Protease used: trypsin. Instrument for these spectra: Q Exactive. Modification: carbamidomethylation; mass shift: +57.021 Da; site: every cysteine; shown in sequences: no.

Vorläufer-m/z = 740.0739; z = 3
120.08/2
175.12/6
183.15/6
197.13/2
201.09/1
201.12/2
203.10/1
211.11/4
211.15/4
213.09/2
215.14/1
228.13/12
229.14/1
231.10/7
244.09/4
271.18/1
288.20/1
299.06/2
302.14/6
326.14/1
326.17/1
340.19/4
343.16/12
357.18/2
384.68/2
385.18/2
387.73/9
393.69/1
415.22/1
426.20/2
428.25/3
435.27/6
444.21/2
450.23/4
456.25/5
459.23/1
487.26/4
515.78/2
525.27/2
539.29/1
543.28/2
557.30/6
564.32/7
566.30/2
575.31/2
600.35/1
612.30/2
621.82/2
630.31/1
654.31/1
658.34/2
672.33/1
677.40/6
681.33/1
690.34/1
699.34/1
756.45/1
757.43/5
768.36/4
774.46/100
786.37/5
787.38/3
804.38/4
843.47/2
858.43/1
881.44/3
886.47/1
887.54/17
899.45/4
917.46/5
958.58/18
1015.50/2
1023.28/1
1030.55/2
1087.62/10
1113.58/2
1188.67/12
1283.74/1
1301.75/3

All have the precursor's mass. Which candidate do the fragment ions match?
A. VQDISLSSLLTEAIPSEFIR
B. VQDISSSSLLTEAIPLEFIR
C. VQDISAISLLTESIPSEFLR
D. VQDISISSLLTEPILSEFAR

Answer B: VQDISSSSLLTEAIPLEFIR. Matched b and y ions: 9 for A, 20 for B, 10 for C and 5 for D.

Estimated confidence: 0.99
Matched peaks:
- F immonium, 120.08
- y1, 175.12
- int(IP-CO), 183.15
- int(LT-H2O), 197.13
- int(EA), 201.09
- int(IS), 201.12
- int(TE-CO), 203.10
- b2-NH3, 211.11
- int(IP), 211.15
- int(TE-H2O), 213.09
- int(LT), 215.14
- b2, 228.13
- int(TE), 231.10
- int(QD), 244.09
- y2-NH3, 271.18
- y2, 288.20
- int(TEA), 302.14
- b3-NH3, 326.14
- int(PLE), 340.19
- b3, 343.16
- int(QDI), 357.18
- y6++, 387.73
- a4, 428.25
- y3, 435.27
- int(QDIS), 444.21
- b4, 456.25
- int(PLEF), 487.26
- b5-H2O, 525.27
- b5, 543.28
- y4, 564.32
- b6-H2O, 612.30
- b6, 630.31
- y5, 677.40
- b7-H2O, 699.34
- y6-NH3, 757.43
- y6, 774.46
- b8-H2O, 786.37
- b8, 804.38
- y7, 887.54
- b9-H2O, 899.45
- b9, 917.46
- y8, 958.58
- b10, 1030.55
- y9, 1087.62
- b11-H2O, 1113.58
- y10, 1188.67
- y11-H2O, 1283.74
- y11, 1301.75